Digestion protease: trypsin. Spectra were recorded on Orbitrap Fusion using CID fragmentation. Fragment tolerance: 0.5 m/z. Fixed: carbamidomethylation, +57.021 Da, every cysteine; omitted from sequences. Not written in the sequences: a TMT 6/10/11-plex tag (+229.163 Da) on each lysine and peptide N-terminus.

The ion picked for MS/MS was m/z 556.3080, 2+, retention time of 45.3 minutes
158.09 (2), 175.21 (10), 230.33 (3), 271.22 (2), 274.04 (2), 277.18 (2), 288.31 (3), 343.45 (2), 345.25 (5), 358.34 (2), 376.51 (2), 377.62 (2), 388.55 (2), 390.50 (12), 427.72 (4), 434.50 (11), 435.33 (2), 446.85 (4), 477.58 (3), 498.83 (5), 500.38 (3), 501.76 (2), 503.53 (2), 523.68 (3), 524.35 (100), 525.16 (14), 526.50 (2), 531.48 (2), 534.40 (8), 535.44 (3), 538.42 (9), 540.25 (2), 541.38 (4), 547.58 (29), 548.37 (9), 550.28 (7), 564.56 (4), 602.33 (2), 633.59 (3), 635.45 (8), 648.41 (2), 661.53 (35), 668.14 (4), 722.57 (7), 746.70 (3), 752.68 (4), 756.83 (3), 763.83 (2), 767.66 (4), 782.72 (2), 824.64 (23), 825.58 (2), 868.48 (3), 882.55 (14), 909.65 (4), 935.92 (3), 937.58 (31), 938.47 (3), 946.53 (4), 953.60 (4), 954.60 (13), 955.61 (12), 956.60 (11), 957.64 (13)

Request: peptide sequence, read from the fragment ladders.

Precursor (2+) at m/z 556.3080: neutral mass 1110.601 Da.

Reading the y ions from the C-terminus, with water plus a proton (19.018) as the start:
y1 175.21: +156.19 = R
y2 288.31: +113.10 = L/I
y4 564.56: +276.25 = a gap that fits E + F, or E + M(+15.99), or L/I + Y (order open)
y5 635.45: +70.89 = A
y6 722.57: +87.12 = S
Whole peptide (MH+) minus the last y ion: 389.04 = C(+57.02) with the terminal +229.16

The b-ion series, read from the N-terminus, with a start of 1.007 (one proton):
b1 390.50: +389.49 = C(+57.02) with the terminal +229.16
b3 548.37: +157.87 = a gap that fits A + S, or G + T (order open)
b4 661.53: +113.16 = L/I
b5 824.64: +163.11 = Y
b6 937.58: +112.94 = L/I
Gap from the last b ion to MH+ - H2O: 156.02 = R

Sequence matched: CSALYLR (theoretical mass 1110.606 Da). The masses do not tell L from I, so that choice is not read from the ladders.

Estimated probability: 98%
What each peak is: y1 at 175.21, y2 at 288.31, y4 at 564.56, y5 at 635.45, y6 at 722.57, b1 at 390.50, b3 at 548.37, b4 at 661.53, b5 at 824.64, b6 at 937.58, y2-17 at 271.22, a6 at 909.65, parent-18^2+ at 547.58, b5 M+1 at 825.58, b6 M+1 at 938.47